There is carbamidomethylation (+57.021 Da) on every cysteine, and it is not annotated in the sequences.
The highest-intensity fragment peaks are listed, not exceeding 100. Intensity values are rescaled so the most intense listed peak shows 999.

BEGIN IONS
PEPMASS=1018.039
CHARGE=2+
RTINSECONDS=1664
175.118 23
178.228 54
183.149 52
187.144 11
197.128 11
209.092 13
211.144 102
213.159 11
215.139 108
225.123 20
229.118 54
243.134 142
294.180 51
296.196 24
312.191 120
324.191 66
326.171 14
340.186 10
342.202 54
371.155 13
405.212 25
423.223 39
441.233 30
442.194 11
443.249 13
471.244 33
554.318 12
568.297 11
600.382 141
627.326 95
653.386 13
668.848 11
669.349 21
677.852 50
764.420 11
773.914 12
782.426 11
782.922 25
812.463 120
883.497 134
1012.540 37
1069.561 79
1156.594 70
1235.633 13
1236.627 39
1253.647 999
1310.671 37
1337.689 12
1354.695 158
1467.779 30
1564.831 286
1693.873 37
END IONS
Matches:
- ELVEPLTPSGEAPN(+0.98)QALLR (0.95)
Formula: C89H147N23O31
Explained intensity: 92%
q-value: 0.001
Organism: Homo sapiens
Fragment matches: 175.118 y1, 183.149 int PL-CO, 211.144 int PL, 213.159 int LV, 215.139 a2, 225.123 b2-H2O, 229.118 int VE, 243.134 b2, 294.180 int PLT-H2O, 312.191 int PLT, 324.191 b3-H2O, 326.171 int VEP, 340.186 int EPL, 342.202 b3, 371.155 int PSGE, 441.233 int EPLT, 442.194 int PSGEA, 443.249 a4, 471.244 b4, 568.297 b5, 600.382 y5, 627.326 y12++, 668.848 y13-H2O++, 677.852 y13++, 764.420 b7-H2O, 773.914 y15-H2O++, 782.426 b7, 782.922 y15++, 812.463 y7, 883.497 y8, 1012.540 y9, 1069.561 y10, 1156.594 y11, 1235.633 y12-H2O, 1236.627 y12-NH3, 1253.647 y12, 1354.695 y13, 1467.779 y14, 1564.831 y15, 1693.873 y16

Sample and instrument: Material from Homo sapiens was analysed. Conditions of this sample: material: EGFR immunoprecipitate from colorectal cancer cells (in-gel digest); extract: EGFR immunoprecipitation, ~170 kDa gel band. Proteolytic enzyme: trypsin. Acquisition details: instrument Orbitrap Fusion, fragmentation HCD.